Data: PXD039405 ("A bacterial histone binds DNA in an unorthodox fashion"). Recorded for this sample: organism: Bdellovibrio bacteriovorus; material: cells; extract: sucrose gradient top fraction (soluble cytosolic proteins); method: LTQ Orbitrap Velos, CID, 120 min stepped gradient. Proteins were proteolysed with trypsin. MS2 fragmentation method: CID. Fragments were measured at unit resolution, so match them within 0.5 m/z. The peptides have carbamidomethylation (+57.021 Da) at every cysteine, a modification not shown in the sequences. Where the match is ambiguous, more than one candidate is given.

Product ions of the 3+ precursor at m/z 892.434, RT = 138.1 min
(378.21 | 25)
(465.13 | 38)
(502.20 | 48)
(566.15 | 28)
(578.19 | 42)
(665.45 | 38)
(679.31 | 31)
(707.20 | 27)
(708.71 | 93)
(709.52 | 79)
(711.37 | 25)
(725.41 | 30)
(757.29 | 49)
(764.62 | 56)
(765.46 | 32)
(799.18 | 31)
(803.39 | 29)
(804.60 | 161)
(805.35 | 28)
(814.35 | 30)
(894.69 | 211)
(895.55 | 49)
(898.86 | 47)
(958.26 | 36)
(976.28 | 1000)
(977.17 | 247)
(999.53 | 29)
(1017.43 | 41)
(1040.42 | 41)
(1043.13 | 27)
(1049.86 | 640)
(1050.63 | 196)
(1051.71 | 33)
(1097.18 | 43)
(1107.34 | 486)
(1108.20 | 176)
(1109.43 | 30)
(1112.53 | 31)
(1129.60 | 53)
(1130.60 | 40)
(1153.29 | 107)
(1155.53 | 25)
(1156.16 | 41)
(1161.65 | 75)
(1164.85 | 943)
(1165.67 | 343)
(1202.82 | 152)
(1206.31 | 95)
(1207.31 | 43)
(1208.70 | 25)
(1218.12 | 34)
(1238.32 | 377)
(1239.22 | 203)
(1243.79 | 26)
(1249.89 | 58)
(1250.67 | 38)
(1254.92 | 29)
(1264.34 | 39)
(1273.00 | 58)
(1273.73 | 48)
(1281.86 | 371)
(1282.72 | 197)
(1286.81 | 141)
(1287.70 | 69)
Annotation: 502.20 = y4 | 1129.60 = y10 | 894.69 = y16 2+ | 976.28 = y17 2+ | 1049.86 = y18 2+ | 1107.34 = y19 2+ | 1164.85 = y20 2+ | 1238.32 = y21 2+ | 1281.86 = y22 2+ | 578.19 = b5 | 725.41 = b6 | 1017.43 = b8 | 1208.70 = b21 2+ | 708.71 = y13 2+ or b12-H2O 2+
Proposed peptides:
#1 ISM[Oxidation]DDFYEIESSLGEAVRDELLK | near certain, 99%
PTMs: oxidation on M3
Elemental formula: C116H183N27O43S
Calculated mass: 2674.2684 Da
Observed mass: 2674.280 Da